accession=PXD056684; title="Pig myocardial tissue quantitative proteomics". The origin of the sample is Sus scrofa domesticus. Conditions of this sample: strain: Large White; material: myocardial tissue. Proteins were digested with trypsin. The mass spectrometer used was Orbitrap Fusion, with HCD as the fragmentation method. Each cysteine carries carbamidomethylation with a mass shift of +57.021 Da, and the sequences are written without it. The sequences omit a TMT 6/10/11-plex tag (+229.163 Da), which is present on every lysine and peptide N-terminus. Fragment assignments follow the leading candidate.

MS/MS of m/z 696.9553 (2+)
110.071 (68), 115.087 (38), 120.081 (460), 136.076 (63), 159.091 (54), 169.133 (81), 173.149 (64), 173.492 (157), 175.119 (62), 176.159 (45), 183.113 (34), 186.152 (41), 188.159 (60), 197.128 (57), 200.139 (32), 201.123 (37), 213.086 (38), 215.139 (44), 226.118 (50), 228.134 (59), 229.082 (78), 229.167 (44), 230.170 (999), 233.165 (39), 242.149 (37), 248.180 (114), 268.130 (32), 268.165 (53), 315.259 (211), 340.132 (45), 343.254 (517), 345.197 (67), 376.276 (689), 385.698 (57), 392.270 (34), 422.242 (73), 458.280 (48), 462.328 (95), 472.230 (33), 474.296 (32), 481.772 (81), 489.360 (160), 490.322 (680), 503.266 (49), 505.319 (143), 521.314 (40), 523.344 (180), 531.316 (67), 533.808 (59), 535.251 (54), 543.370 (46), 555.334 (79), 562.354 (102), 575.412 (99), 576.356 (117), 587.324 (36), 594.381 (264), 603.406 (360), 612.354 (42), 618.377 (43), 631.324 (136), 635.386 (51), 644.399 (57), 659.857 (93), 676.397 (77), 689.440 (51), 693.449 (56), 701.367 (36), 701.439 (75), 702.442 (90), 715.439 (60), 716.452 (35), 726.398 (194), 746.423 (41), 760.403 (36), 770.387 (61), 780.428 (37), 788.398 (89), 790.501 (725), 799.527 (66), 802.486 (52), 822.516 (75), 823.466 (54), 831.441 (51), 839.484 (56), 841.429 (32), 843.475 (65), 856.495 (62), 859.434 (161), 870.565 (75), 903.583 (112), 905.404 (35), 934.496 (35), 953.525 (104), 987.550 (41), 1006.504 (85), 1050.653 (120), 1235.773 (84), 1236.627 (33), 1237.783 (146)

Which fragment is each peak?
- 120.081: imm. F
- 169.133: PV-CO internal
- 197.128: PV internal
- 230.170: intact tag
- 268.165: PVA internal
- 315.259: a1
- 343.254: b1
- 376.276: y1
- 462.328: a2
- 490.322: b2
- 523.344: y2
- 575.412: a3
- 594.381: y3
- 603.406: b3
- 693.449: y4
- 790.501: y5
- 799.527: b5
- 870.565: b6
- 903.583: y6
- 1050.653: y7

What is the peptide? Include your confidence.
LFLPVAFK - high

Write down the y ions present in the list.
y1, y2, y3, y4, y5, y6 and y7.

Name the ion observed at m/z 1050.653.
Identity of m/z 1050.653: y7 - the last 7 residues (FLPVAFK), charge 1+.

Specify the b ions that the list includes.
b1, b2, b3, b5 and b6.